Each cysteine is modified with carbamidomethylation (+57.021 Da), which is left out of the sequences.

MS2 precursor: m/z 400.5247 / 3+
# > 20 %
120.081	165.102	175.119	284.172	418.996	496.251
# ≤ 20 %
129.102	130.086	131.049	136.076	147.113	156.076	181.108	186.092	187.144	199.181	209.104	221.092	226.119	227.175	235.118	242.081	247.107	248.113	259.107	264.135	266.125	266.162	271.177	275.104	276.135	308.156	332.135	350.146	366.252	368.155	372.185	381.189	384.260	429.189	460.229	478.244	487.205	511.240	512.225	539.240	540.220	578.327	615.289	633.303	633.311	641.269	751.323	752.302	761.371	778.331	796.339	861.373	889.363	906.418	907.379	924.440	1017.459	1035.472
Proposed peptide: FQYGAHPDHK (confidence 99%)
Modified residues: none; Elemental formula: C55H74N16O15; Calculated mass: 1198.5520 Da; Backbone bonds with an ion: 6 of 9; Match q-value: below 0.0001; Protein's organism: Trichoplusia ni; Stretches of unproven order: F1-Q2, G4-A5, P7-D8
What each peak is: 120.08 = F immonium | 129.10 = y1-H2O+ | 130.09 = y1-NH3+ | 136.08 = Y immonium | 147.11 = y1+ | 181.11 = AH-CO internal | 209.10 = AH internal | 221.09 = YG internal | 235.12 = HP internal | 259.11 = b2-NH3+ | 266.13 = GAH internal | 266.16 = y2-H2O+ | 276.14 = b2+ | 284.17 = y2+ | 308.16 = y5-H2O++ | 350.15 = HPD internal | 372.19 = y7-H2O++ | 381.19 = y7++ | 429.19 = YGAH internal | 478.24 = y4-H2O+ | 487.21 = HPDH internal | 496.25 = y4+ | 633.31 = y5+ | 761.37 = y7+ | 906.42 = y8-H2O+ | 924.44 = y8+ | 1035.47 = y9-NH3+

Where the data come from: Organisms in this study: Spodoptera frugiperda and Trichoplusia ni. Sample details: strain: High Five; material: cells; extract: tryptic peptides, high pH reversed-phase prefractionated; method: MaxQuant Andromeda peak list, HCD FTMS. Digestion was done with trypsin. Where isotope peaks gave a fragment's charge, it was converted to its singly charged m/z.